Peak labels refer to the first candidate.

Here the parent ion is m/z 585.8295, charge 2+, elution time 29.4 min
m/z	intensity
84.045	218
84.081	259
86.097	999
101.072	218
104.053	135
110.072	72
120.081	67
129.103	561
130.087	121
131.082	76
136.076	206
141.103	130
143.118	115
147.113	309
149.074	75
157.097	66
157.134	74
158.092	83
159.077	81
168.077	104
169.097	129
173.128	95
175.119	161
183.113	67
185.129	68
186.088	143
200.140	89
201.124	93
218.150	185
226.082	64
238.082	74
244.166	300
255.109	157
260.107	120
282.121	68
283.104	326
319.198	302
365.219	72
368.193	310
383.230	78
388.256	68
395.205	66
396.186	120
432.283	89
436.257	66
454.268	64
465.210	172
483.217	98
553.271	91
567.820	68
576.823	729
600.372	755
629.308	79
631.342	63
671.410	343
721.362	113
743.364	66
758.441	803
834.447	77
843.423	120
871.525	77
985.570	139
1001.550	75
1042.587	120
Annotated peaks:
y1 +K	147.113
y2 +A	218.150
y3 +T	319.198
y4 +L	432.283
y6 +PA	600.372
y7 +A	671.410
y8 +S	758.441
y9 +L	871.525
y11 +GG	985.570
y12 +G	1042.587
b2 +QG	186.088
y1-18	129.103
y1-17	130.087
y2-18	200.140
y2-17	201.124
b2-18	168.077
b3-17	226.082
b4-18	282.121
b4-17	283.104
b5-18	395.205
b5-17	396.186
b6-17	483.217
b7-18	553.271
b9-18	721.362
b10-18	834.447
a1	101.072
a2	158.092
precursor-18^2+	576.823
internal-SA-28	131.082
internal-AP-28	141.103
internal-AL-28	157.134
internal-SA	159.077
internal-AP	169.097
internal-AL	185.129
internal-PALT	383.230
internal-PALTA	454.268
imm Q-17	84.045
imm K-17	84.081
imm L/I	86.097
Proposed peptide: QGGGLSAPALTAK
Chance of being right: 99%
Modifications: none; Calculated monoisotopic mass: 1169.6404 Da; Precursor error: +3.4 ppm; Bonds covered: 10 of 12

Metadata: The sample was taken from Burkholderia sp. H5.7(2011). Experimental condition: strain: SRS-46; genome: SAMN08567954; material: cells; treatment: untreated (no uranium); dose: 0 µM uranium; time: 1 day; medium: 4 M medium with 0.04% yeast extract. Protease used: trypsin. The spectra were recorded on Q Exactive.